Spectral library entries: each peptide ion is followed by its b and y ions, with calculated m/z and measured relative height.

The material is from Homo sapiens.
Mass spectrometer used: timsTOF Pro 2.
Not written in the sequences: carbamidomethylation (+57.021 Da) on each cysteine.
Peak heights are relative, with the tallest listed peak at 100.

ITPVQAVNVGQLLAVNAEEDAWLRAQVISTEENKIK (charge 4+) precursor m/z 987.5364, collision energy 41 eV
picco 411.26: 24 b4+;
picco 644.86: 47 y11++;
picco 709.42: 34 b7+;
picco 861.47: 58 y7+;
picco 908.01: 41 y15++;
picco 922.54: 28 b9+;
picco 948.50: 100 y8+;
picco 1061.58: 30 y9+;
picco 1065.56: 69 y18++;
picco 1160.65: 47 y10+;
picco 1222.62: 77 y21++;
picco 1272.16: 32 y22++

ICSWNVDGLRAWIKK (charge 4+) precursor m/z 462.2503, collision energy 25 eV
picco 274.12: 21 b2+;
picco 361.15: 23 b3+;
picco 388.29: 20 y3+;
picco 457.80: 23 y7++;
picco 486.31: 95 y8++;
picco 543.82: 100 y9++;
picco 547.23: 23 b4+;
picco 574.37: 17 y4+;
picco 593.36: 48 y10++;
picco 645.41: 13 y5+;
picco 650.38: 21 y11++;
picco 661.28: 17 b5+;
picco 743.42: 2 y12++;
picco 760.34: 20 b6+;
picco 786.39: 2 b13++;
picco 786.94: 22 y13++

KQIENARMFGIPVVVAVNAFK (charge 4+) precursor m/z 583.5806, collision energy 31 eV
picco 294.18: 24 y2+;
picco 365.22: 8 y3+;
picco 479.26: 17 y4+;
picco 559.79: 29 b9++;
picco 578.33: 24 y5+;
picco 588.30: 54 b10++;
picco 644.85: 100 b11++;
picco 649.37: 33 y6+;
picco 684.37: 16 b6+;
picco 693.37: 30 b12++;
picco 742.91: 61 b13++;
picco 748.44: 44 y7+;
picco 847.50: 29 y8+;
picco 877.49: 20 b16++;
picco 971.51: 15 b8+;
picco 981.54: 25 y18++;
picco 1043.62: 26 y10+;
picco 1175.60: 13 b10+;
picco 1288.68: 20 b11+